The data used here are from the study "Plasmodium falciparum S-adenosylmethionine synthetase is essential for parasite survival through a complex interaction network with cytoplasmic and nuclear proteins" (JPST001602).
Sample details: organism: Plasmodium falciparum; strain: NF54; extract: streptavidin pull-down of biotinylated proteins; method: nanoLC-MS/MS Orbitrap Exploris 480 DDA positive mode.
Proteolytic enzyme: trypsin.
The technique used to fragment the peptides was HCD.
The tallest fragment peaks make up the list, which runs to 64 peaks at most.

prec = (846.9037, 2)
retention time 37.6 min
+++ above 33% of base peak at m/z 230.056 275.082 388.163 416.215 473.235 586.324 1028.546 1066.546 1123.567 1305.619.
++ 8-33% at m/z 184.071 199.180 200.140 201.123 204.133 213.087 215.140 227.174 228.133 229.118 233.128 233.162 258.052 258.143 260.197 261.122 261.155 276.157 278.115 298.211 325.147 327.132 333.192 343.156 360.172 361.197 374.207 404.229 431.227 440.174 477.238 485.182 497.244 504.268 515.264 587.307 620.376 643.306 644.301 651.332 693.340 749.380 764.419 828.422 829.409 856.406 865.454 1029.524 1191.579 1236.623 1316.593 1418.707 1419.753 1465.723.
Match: C[Carbamidomethyl]NINYYTIFDIEK 99%
PTMs: carbamidomethylation on C1
Chemical formula: C77H113N17O24S
Monoisotopic mass: 1691.7865 Da
Cleavages seen: 9 of 12
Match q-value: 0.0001
Measured neutral mass: 1691.793 Da
Stretches of unproven order: C1-N2, D10-I11, E12-K13
Peak assignments:
y2	276.157
y4	504.268
y5	651.332
y6	764.419
y7	865.454
y8	1028.546
y9	1191.579
y10	1305.619
y11	1418.707
b2	275.082
b3	388.163
y2-H2O	258.143
y6-NH3²⁺	374.207
b2-NH3	258.052
b4-NH3	485.182
a3	360.172
Probable co-eluting peptide: EVNDLGPIYGFQWR (2+, m/z 847.42): b2 229.118, y2 361.197, y5 693.340, y6 856.406, y8 1066.546, y9 1123.567, y12 1465.723